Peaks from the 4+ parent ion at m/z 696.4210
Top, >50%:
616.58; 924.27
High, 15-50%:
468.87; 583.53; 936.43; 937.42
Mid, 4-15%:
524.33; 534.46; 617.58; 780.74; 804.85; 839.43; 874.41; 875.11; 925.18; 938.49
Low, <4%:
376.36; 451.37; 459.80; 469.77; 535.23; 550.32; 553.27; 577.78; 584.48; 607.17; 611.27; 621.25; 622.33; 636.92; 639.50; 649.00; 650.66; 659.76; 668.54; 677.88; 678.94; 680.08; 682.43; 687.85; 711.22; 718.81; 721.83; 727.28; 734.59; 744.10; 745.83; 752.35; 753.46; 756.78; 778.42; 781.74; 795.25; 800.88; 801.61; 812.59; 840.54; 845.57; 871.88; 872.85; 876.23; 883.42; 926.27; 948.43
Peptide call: [TMT6plex]-K[TMT6plex]K[TMT6plex]DVLLTDFVPSMAVYIR (99%)
Mods: a TMT 6/10/11-plex tag on the N-terminus, a TMT 6/10/11-plex tag on K1 and a TMT 6/10/11-plex tag on K2; Bonds covered: 5 of 17; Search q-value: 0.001; Protein's organism: Mus musculus; Measured neutral mass: 2781.655 Da; Residues the ladder does not order: K1-F9, A14-R18
Ion assignments:
468.87	y8++
583.53	b9+++
616.58	b10+++
621.25	y5
622.33	y5 iso1
752.35	y6
839.43	y7
840.54	y7 iso1
874.41	b9++
924.27	b10++
936.43	y8
937.42	y8 iso1

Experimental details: Species of origin: Mus musculus. Tissue homogenized with TCEP and iodoacetamide or NEM alkylation, LysC/trypsin digestion, C18 SPE; nanoLC C18 180 min gradient, data-dependent MS/MS on Orbitrap (Fusion/Velos), some experiments with TMT SPS-MS3 quantitation. The digestion used trypsin. For these measurements the instrument was LTQ Orbitrap Velos and fragmentation was done by CID. Fragment m/z values are accurate only to about 0.5.